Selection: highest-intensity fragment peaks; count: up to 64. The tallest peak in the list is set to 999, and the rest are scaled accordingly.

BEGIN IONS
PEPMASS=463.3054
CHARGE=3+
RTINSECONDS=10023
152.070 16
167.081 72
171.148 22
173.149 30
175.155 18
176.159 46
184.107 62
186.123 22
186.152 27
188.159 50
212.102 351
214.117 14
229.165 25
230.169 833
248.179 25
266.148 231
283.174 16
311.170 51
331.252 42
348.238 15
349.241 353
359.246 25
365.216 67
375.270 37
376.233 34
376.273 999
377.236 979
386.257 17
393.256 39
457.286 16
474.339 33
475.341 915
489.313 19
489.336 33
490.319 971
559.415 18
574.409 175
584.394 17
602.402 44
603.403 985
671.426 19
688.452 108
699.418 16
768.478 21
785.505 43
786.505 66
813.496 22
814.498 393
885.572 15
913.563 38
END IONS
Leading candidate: [+229.1629]-FIIPNVVK[+229.1629]
Certainty: 99%
Modified residues: a TMT 6/10/11-plex tag on the N-terminus and a TMT 6/10/11-plex tag on K8
Calculated monoisotopic mass: 1386.9005 Da
Precursor error: -4.4 ppm
Residues the ladder does not order: none
Ion assignments: 184.107 is PN-CO internal; 186.123 is NV-CO internal; 212.102 is PN internal; 214.117 is NV internal; 230.169 is tag ion; 311.170 is PNV internal; 349.241 is a1; 359.246 is y1-NH3; 376.273 is y1; 377.236 is b1; 393.256 is y5++; 475.341 is y2; 490.319 is b2; 574.409 is y3; 603.403 is b3; 671.426 is y4-NH3; 688.452 is y4; 768.478 is y5-NH3; 785.505 is y5; 786.505 is a5; 814.498 is b5; 885.572 is a6; 913.563 is b6

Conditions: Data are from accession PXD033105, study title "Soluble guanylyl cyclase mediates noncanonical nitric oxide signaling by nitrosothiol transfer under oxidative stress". Species listed for the study: Mus musculus and Rattus norvegicus. Protein digestion was performed with trypsin. The measurements were made on Q Exactive HF.